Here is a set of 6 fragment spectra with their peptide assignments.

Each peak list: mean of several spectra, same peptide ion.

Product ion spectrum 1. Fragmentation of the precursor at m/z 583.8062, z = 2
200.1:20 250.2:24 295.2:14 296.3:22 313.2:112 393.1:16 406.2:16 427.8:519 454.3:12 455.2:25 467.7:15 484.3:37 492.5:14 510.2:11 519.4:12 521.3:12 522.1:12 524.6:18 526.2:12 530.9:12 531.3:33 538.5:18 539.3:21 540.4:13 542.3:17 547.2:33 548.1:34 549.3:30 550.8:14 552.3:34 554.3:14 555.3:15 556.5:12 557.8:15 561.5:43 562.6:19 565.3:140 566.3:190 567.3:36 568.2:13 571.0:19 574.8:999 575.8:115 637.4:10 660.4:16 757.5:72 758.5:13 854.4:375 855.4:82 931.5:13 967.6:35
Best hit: QALPPPSEEAK [very strong, 99%]
Residues the ladder does not order: Q1-A2, P5-K11
Peak assignments: 296.3 b3-NH3 | 313.2 b3 | 427.8 y8++ | 484.3 y9++ | 574.8 precursor-H2O++ | 757.5 y7 | 758.5 y7 iso1 | 854.4 y8 | 855.4 y8 iso1 | 967.6 y9

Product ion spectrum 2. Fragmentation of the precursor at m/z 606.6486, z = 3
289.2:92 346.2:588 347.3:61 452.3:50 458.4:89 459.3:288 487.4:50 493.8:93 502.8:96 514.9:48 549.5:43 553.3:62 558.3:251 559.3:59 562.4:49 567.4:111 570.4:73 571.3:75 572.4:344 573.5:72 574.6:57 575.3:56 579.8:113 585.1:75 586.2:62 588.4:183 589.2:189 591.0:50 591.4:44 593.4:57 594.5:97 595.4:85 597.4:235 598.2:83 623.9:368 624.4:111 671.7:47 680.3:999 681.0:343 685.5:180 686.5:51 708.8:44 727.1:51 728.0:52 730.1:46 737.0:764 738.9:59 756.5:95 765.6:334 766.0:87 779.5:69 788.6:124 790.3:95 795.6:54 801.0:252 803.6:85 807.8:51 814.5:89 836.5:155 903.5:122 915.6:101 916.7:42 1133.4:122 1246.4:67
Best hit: NQVGM(+15.99)DEITELILGAAK [very strong, 99%]
Residues the ladder does not order: N1-Q2, G4-D6
Peak assignments: 289.2 y3 | 346.2 y4 | 452.3 b8++ | 458.4 y9++ | 459.3 y5 | 493.8 b9-H2O++ | 502.8 b9++ | 514.9 y10++ | 558.3 b10-H2O++ | 567.4 b10++ | 570.4 y11-H2O++ | 572.4 y6 | 573.5 y6 iso1 | 579.8 y11++ | 623.9 b11++ | 680.3 b12++ | 685.5 y7 | 686.5 y7 iso1 | 728.0 b13-H2O++ | 737.0 b13++ | 738.9 y14++ | 756.5 b14-H2O++ | 765.6 b14++ | 779.5 y15-H2O++ | 788.6 y15++ | 790.3 b7 | 801.0 b15++ | 814.5 y8 | 836.5 b16++ | 903.5 b8 | 915.6 y9 | 916.7 y9 iso1 | 1133.4 b10

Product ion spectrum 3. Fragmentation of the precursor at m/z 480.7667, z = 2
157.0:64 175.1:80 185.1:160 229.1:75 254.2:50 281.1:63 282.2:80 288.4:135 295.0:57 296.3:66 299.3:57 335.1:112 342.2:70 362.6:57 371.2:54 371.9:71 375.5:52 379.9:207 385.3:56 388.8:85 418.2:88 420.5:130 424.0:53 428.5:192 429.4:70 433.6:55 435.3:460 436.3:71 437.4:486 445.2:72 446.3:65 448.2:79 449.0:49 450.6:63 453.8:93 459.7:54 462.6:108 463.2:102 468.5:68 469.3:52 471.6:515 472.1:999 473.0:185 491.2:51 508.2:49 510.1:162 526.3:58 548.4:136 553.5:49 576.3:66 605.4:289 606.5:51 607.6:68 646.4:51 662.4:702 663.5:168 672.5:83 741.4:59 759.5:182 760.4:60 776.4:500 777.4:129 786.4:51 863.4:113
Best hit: SPNGGLFIR [very strong, 99%]
Residues the ladder does not order: none
Peak assignments: 175.1 y1 | 185.1 b2 | 281.1 b3-H2O | 282.2 b3-NH3 | 288.4 y2 | 299.3 b3 | 388.8 y7++ | 418.2 y3-NH3 | 435.3 y3 | 436.3 y3 iso1 | 437.4 y8++ | 472.1 precursor-H2O++ | 508.2 b6-H2O | 526.3 b6 | 548.4 y4 | 605.4 y5 | 606.5 y5 iso1 | 662.4 y6 | 663.5 y6 iso1 | 759.5 y7-NH3 | 760.4 y7-NH3 iso1 | 776.4 y7 | 777.4 y7 iso1 | 786.4 b8

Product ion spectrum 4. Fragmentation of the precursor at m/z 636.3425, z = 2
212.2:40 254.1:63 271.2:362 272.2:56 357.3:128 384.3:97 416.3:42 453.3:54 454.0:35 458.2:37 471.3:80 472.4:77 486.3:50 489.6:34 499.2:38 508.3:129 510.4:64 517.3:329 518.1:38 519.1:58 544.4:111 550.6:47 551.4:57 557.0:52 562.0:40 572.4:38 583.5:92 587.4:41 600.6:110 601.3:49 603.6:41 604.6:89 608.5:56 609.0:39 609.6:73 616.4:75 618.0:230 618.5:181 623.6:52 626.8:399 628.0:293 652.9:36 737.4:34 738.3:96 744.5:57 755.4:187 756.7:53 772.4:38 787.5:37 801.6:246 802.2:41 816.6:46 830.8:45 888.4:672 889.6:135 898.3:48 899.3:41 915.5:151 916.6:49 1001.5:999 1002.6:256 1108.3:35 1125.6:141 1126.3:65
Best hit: NGVISGQVC(+57.02)PIK [very strong, 99%]
Residues the ladder does not order: N1-V3, P10-I11
Peak assignments: 254.1 b3-NH3 | 271.2 b3 | 357.3 y3 | 384.3 b4 | 453.3 b5-H2O | 471.3 b5 | 510.4 b6-H2O | 517.3 y4 | 616.4 y5 | 737.4 b8-H2O | 744.5 y6 | 755.4 b8 | 801.6 y7 | 888.4 y8 | 889.6 y8 iso1 | 915.5 b9 | 916.6 b9 iso1 | 1001.5 y9 | 1002.6 y9 iso1 | 1125.6 b11

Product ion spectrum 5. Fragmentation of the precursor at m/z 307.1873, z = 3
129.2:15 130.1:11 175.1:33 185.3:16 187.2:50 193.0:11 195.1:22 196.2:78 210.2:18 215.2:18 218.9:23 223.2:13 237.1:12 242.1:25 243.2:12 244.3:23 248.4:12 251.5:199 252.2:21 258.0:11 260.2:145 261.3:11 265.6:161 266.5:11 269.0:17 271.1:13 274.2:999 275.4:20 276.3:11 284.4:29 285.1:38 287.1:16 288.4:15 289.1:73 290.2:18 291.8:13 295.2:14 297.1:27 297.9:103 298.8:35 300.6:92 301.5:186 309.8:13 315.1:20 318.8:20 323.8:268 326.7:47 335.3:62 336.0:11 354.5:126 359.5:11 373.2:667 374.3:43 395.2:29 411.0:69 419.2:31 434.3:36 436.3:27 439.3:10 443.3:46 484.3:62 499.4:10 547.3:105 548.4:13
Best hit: LHPAQVVR [strong, 95%]
Residues the ladder does not order: L1-H2, P3-A4
Peak assignments: 175.1 y1 | 251.5 y4++ | 265.6 b5-NH3++ or b5-H2O++ | 274.2 y2 | 301.5 precursor-H2O+++ | 323.8 b6++ | 335.3 y6++ | 373.2 y3 | 374.3 y3 iso1 | 419.2 b4 | 547.3 b5 | 548.4 b5 iso1

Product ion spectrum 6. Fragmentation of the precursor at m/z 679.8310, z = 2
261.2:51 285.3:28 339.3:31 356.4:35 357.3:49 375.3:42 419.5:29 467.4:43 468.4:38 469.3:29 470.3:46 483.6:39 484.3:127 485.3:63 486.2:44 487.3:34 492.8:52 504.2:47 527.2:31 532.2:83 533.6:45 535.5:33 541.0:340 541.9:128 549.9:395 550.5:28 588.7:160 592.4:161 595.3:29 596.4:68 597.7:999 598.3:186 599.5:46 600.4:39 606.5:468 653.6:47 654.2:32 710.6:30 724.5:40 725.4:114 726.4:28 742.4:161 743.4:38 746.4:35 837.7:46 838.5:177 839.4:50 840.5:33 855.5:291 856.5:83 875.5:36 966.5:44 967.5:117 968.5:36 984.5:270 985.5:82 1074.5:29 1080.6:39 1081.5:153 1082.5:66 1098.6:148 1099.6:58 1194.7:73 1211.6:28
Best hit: QRAQEELENLE [very strong, 99%]
Residues the ladder does not order: Q1-R2, A3-Q4
Peak assignments: 261.2 y2 | 285.3 b2 | 339.3 b3-NH3 | 357.3 y3-H2O | 375.3 y3 | 467.4 b4-NH3 | 484.3 b4 | 504.2 y4 | 541.0 b9-H2O++ | 549.9 b9++ | 595.3 b5-H2O | 596.4 b5-NH3 | 606.5 b10++ | 725.4 b6-NH3 | 726.4 b6-NH3 iso1 | 742.4 b6 | 743.4 b6 iso1 | 746.4 y6 | 838.5 b7-NH3 | 839.4 b7-NH3 iso1 | 855.5 b7 | 856.5 b7 iso1 | 875.5 y7 | 966.5 b8-H2O | 967.5 b8-NH3 | 968.5 b8-NH3 iso1 | 984.5 b8 | 1074.5 y9 | 1080.6 b9-H2O | 1081.5 b9-NH3 | 1082.5 b9-NH3 iso1 | 1098.6 b9 | 1099.6 b9 iso1 | 1194.7 b10-NH3 | 1211.6 b10

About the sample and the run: The biological material was derived from Schizosaccharomyces pombe. The fragmentation method was CID. MS2 resolution: low (0.5 m/z tolerance).